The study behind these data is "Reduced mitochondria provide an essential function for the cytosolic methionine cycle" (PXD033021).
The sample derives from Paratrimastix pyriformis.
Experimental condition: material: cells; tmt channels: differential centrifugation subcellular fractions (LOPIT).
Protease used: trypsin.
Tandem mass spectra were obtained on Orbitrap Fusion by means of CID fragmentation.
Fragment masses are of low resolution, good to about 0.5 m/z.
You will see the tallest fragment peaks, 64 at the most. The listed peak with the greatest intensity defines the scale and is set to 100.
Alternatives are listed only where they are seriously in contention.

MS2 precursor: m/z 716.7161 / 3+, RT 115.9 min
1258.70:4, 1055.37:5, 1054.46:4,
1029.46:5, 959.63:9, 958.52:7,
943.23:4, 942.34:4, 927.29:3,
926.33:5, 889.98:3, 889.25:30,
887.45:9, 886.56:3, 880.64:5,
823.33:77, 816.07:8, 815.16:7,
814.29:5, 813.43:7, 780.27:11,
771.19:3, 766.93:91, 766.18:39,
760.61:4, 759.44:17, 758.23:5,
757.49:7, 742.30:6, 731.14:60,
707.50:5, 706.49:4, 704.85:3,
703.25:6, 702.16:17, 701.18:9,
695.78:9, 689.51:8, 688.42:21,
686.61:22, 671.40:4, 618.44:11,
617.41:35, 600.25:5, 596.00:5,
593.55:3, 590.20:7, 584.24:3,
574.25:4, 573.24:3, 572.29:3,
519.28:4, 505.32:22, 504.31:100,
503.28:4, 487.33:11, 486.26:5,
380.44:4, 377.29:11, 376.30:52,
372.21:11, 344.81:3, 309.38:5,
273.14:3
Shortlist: {"NTGVFAEPAAAC[Carbamidomethyl]SLAALQK[TMT6plex]": "99%"}
Molecular formula: C91[13C]4H155N24[15N]O29S; Precursor mass error: +0.8 ppm; Backbone bonds with an ion: 13 of 18; From protein: Threonine synthase (PAPYR_2661, A0ABQ8UNS8); Protein positions: 357-375; Organism: Paratrimastix pyriformis; Observed mass: 2147.126 Da; Residues the ladder does not order: N1-G3, E7-A9, S13-L14
Peak labels: 504.31 = y2; 823.33 = b17++; 731.14 = b15++; 376.30 = y1; 766.18 = b16++; 617.41 = y3; 889.25 = y15++; 505.32 = y2 13C; 686.61 = b14-H2O++; 688.42 = y4; 759.44 = y5; 487.33 = y2-NH3; 377.29 = y1 13C; 780.27 = y13++; 618.44 = y3 13C; 372.21 = b4; 959.63 = y7; 695.78 = b14++; 887.45 = b9; 689.51 = y4 13C; 590.20 = b6; 596.00 = y9++; 1029.46 = b11; 519.28 = b5; 671.40 = y4-NH3; 760.61 = y5 13C; 572.29 = b6-H2O; 273.14 = b3; 344.81 = y4++